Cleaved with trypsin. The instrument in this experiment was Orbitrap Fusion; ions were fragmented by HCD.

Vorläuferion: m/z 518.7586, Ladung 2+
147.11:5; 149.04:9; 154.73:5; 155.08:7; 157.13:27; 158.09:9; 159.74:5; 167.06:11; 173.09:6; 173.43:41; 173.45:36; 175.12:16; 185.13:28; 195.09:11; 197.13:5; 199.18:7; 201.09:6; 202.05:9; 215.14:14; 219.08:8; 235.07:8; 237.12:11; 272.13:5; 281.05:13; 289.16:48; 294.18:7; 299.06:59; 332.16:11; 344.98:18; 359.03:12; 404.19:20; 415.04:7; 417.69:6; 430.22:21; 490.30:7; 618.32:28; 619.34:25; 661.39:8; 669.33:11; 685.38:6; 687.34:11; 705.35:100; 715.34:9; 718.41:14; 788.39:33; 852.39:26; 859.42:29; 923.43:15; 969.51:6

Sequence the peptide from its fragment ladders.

Converting the precursor at m/z 518.7586 (2+) to neutral mass gives 1035.503 Da.

The y-ion series, read from the C-terminus, with a start of 19.018 (water plus a proton):
y1 175.12: +156.10 = R
y? 289.16: +114.04 = perhaps N, or G + G
y? 404.19: +115.03 = D
y? 618.32: +214.13 = a gap consistent with L/I + T
y? 705.35: +87.03 = S
y? 852.39: +147.04 = M(+15.99)
y? 923.43: +71.04 = A
Step from the last y ion to MH+: 113.08 = L/I

Start at 1.007 (a proton) and follow the b series from the N-terminus:
b2 185.13: +184.12 = a gap consistent with A + L/I
b3 332.16: +147.03 = M(+15.99)

What the steps support is LAM(ox)S[214.13]D[114.04]R; they leave the rest open. L is written for L/I.

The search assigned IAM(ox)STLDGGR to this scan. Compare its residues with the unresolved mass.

214.13 Da is TL, whose residues add up to 214.132.
114.04 Da is GG, whose residues add up to 114.043.
Its calculated mass is 1035.502 Da, and the precursor gives 1035.503.

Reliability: 99%
Assigned peaks: {"157.13": "a2", "158.09": "y1-NH3", "175.12": "y1", "185.13": "b2", "197.13": "internal TL-H2O", "215.14": "internal TL", "219.08": "internal AM(ox)", "235.07": "internal M(ox)S", "289.16": "y3", "332.16": "b3", "404.19": "y4", "417.69": "y8-H2O++", "618.32": "y6", "687.34": "y7-H2O", "705.35": "y7", "788.39": "y8-CH4SO", "852.39": "y8", "859.42": "y9-CH4SO", "923.43": "y9"}